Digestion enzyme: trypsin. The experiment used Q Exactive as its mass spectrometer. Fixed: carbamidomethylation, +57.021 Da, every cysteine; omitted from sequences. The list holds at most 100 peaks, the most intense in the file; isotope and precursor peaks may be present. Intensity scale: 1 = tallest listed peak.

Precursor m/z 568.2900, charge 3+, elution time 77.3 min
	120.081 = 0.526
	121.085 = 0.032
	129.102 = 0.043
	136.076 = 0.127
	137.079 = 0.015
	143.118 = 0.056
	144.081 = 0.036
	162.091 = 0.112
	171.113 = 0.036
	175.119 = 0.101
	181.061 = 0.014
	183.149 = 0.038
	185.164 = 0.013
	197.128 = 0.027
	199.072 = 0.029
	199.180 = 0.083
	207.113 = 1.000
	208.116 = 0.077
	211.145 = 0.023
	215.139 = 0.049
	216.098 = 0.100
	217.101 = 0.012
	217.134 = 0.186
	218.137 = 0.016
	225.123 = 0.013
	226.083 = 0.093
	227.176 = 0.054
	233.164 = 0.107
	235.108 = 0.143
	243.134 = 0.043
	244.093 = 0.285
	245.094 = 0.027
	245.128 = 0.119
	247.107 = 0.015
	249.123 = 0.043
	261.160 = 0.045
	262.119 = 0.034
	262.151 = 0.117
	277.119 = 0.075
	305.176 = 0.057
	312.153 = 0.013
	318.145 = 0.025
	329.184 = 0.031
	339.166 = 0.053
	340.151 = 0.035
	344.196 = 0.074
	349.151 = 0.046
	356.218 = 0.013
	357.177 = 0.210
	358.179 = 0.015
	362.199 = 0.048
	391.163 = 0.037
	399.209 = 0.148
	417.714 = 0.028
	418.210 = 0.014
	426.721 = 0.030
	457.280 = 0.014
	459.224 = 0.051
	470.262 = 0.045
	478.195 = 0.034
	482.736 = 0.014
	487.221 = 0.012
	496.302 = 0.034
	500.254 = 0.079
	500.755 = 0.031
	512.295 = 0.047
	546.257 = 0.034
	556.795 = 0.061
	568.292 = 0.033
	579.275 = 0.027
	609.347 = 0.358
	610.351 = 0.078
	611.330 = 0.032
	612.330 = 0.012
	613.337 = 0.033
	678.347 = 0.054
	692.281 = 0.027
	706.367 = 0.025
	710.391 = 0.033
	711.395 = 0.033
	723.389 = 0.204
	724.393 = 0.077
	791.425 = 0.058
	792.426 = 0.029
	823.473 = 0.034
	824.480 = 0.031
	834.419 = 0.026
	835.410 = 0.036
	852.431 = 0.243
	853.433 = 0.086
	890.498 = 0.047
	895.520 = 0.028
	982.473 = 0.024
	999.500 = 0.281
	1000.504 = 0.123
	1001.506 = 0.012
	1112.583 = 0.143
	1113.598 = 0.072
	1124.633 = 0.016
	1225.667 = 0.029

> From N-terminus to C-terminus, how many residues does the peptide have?
The peptide has 14 residues.

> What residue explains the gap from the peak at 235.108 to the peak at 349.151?
The two peaks differ by 114.043; this matches asparagine (N), residue mass 114.043.

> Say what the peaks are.
207.113 (a2) | 120.081 (Imm-F) | 609.347 (y5) | 244.093 (internal-NE) | 999.500 (y8) | 852.431 (y7) | 357.177 (internal-NEL) | 723.389 (y6) | 399.209 (y3) | 1112.583 (y9) | 235.108 (b2) | 1000.504 (y8 isotope) | 262.151 (y2) | 233.164 (internal-LF-CO) | 175.119 (y1) | 216.098 (internal-NE-CO) | 226.083 (internal-NE-H2O) | 853.433 (y7 isotope) | 199.180 (internal-LL-CO) | 500.254 (y8++) | 610.351 (y5 isotope) | 724.393 (y6 isotope) | 208.116 (a2 isotope) | 277.119 (internal-FE) | 556.795 (y9++) | 305.176 (y5++) | 227.176 (internal-LL) | 339.166 (internal-NEL-H2O) | 215.139 (internal-EL-CO) | 362.199 (y6++) | 512.295 (y4) | 349.151 (b3) | 261.160 (internal-LF) | 470.262 (internal-NELL) | 249.123 (internal-FE-CO) | 243.134 (internal-EL) | 183.149 (internal-PL-CO) | 391.163 (internal-FNE) | 835.410 (y7-NH3) | 262.119 (internal-FN) | 478.195 (b4) | 568.292 (p+++) | 613.337 (y10++) | 121.085 (Imm-F isotope) | 500.755 (y8++ isotope) | 426.721 (y7++) | 1225.667 (y10) | 417.714 (y7-H2O++) | 245.094 (internal-NE isotope) | 706.367 (y6-NH3) | 982.473 (y8-NH3) | 211.145 (internal-PL) | 358.179 (internal-NEL isotope) | 418.210 (y7-NH3++) | 356.218 (internal-ELL) | 225.123 (internal-EL-H2O) | 1001.506 (y8 2nd isotope) | 217.101 (internal-NE-CO isotope)

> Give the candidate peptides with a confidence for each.
- SFNELLFENPLHSR	99%
Likely co-fragmented peptide: VAYTAATQALVDALHR (3+, m/z 567.31): 171.113 (b2) | 496.302 (y4) | 611.330 (y5) | 678.347 (b7) | 710.391 (y6) | 823.473 (y7)